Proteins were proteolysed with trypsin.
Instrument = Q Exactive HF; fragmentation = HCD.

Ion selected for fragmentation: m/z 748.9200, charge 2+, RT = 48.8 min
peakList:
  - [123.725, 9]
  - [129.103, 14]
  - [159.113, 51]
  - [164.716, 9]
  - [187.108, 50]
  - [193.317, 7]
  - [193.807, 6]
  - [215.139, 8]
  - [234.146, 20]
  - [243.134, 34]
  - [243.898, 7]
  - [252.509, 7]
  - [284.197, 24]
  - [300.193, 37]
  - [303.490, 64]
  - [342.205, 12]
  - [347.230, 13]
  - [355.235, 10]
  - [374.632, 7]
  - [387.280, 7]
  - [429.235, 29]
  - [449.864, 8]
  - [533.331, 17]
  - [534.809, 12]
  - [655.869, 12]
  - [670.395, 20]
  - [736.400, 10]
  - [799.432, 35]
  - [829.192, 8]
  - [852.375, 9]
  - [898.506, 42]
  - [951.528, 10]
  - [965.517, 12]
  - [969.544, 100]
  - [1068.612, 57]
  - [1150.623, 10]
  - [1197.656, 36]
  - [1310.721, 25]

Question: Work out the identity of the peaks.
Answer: 234.15 is y2; 347.23 is y3; 533.33 is y5; 670.40 is y6; 799.43 is y7; 898.51 is y8; 969.54 is y9; 1068.61 is y10; 534.81 is y10(2+); 1197.66 is y11; 1310.72 is y12; 655.87 is y12(2+); 187.11 is b2; 300.19 is b3; 429.24 is b4; 1150.62 is b11; 129.10 is y1-H2O; 951.53 is y9-H2O; 159.11 is a2; 215.14 is LE-CO internal; 243.13 is LE internal; 342.21 is VLE internal

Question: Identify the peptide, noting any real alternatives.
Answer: SVLEVAVEHSVLSK
Reliability: 0.99

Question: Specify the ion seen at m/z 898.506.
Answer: That peak, m/z 898.506, is y8: the last 8 residues (VEHSVLSK), charge 1+.